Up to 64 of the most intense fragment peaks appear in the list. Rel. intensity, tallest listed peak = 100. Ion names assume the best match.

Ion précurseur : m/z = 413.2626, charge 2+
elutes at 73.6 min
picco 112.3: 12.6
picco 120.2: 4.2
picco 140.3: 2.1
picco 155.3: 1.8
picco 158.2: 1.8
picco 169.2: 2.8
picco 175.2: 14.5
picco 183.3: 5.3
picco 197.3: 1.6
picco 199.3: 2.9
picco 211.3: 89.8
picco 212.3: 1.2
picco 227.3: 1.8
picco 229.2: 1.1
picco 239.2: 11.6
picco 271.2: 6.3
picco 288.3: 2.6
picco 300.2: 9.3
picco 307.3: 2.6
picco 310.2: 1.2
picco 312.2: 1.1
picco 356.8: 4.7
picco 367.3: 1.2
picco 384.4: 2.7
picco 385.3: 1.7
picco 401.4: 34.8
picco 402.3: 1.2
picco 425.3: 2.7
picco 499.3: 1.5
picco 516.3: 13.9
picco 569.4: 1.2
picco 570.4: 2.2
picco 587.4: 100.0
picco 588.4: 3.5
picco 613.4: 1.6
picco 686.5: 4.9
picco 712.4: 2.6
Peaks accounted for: y1 +R 175.2; y2 +I 288.3; y3 +L 401.4; y4 +D 516.3; y5 +A 587.4; y6 +V 686.5; b1 +(+26.02)-L 140.3; b2 +V 239.2; b4 +AD 425.3; y2-NH3 271.2; y3-NH3 384.4; y5-NH3 570.4; a1 112.3; a2 211.3; y3 isotope 402.3; y5 isotope 588.4
Top hit: (+26.02)-LVADLIR
Conf.: 0.80
Not ruled out: -
Precursor neutral mass: 824.511 Da

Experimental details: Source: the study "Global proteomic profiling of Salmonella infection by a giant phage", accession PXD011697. Sample origin: Salmonella phage SPN3US. Sample details: material: cells; medium: M9CA medium with glucose. The proteins were cleaved with trypsin. Instrument of acquisition: Orbitrap Fusion Lumos. Expect fragment mass errors of up to 0.5 m/z.